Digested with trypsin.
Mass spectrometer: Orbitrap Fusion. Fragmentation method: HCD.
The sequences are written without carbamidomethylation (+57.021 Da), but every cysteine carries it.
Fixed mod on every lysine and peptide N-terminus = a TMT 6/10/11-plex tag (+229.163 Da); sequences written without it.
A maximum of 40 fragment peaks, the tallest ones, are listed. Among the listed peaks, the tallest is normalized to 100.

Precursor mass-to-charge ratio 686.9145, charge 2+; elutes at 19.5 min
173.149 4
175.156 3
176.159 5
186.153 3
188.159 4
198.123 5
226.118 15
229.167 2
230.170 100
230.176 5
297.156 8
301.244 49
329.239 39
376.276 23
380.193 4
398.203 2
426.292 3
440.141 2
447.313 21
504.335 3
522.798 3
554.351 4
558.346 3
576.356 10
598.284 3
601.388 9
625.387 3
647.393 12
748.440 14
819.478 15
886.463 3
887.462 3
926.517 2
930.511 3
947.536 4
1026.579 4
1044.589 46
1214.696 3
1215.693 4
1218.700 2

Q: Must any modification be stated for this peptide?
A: None to report.

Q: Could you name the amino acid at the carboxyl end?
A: K (lysine).

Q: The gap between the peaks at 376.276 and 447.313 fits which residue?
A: Between the peaks lies a gap of 71.037, matching alanine (A), for which the residue mass is 71.037.

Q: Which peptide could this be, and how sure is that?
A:
#1 VPQATAEAK: 0.99

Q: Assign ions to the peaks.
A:
cleaved tag 230.170
a1 301.244
y8 1044.589
b1 329.239
y1 376.276
y2 447.313
y6 819.478
int PQ 226.118
y5 748.440
y4 647.393
y3 576.356
int PQA 297.156
int PQ-CO 198.123
y7 947.536
y8-H2O 1026.579
b3 554.351
y7-NH3 930.511
y8++ 522.798
y3-H2O 558.346
b4 625.387
b2 426.292
int PQATAE 598.284
int PQAT 398.203
b7 926.517